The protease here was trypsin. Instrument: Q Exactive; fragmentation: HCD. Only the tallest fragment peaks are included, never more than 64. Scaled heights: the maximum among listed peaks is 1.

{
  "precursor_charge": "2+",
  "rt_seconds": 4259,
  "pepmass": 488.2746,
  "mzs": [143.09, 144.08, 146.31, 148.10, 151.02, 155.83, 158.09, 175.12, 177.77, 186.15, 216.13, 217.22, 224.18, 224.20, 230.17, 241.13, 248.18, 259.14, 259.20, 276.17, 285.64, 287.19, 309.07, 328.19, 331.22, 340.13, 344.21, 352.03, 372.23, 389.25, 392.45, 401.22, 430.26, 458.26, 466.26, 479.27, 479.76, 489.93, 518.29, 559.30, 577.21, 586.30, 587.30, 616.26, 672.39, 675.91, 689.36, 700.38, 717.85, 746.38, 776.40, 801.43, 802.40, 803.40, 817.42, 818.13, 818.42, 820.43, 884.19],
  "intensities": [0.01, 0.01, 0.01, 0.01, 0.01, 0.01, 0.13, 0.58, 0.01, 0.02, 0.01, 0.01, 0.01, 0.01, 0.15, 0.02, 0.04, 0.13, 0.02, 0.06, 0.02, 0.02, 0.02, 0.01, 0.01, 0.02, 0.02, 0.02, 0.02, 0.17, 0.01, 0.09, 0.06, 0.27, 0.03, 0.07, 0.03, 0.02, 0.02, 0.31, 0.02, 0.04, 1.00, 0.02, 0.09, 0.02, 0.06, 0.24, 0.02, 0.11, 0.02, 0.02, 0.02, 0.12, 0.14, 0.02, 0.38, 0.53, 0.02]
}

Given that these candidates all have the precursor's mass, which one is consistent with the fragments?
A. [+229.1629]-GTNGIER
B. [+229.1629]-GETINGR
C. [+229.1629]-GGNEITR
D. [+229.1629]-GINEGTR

[+229.1629]-GGNEITR, candidate C. Matching the b and y ions to the spectrum gives 6 for A, 4 for B, 11 for C and 6 for D.

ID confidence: very high, 99%
Marked peaks: 158.09 = y1-17, 175.12 = y1, 230.17 = cleaved tag, 259.14 = y2-17, 259.20 = a1, 276.17 = y2, 287.19 = b1, 344.21 = b2, 372.23 = y3-17, 389.25 = y3, 430.26 = a3, 458.26 = b3, 479.27 = p-18^2, 479.76 = p-17^2, 518.29 = y4, 559.30 = a4, 587.30 = b4, 672.39 = a5, 689.36 = y6, 700.38 = b5, 801.43 = b6